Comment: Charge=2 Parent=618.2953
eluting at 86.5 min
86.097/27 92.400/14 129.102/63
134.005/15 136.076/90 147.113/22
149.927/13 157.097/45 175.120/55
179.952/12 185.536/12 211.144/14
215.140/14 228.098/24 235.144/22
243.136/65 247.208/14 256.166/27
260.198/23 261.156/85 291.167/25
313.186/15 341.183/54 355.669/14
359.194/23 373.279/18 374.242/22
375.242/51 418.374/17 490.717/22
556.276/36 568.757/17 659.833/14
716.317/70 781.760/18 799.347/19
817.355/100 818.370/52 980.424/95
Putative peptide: VGVYTC(+57.02)GAH(+57.02)SK
How sure: low
Neutral mass: 1234.576 Da
Fragment matches:
817.355,y7
980.424,y8
136.076,Imm-Y
716.317,y6
129.102,a2
157.097,b2
556.276,y5
256.166,b3
490.717,y8²⁺
147.113,y1
799.347,y7-H2O
568.757,y10²⁺

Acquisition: Recorded for this sample: organism: Helicobacter pylori. Digestion: trypsin.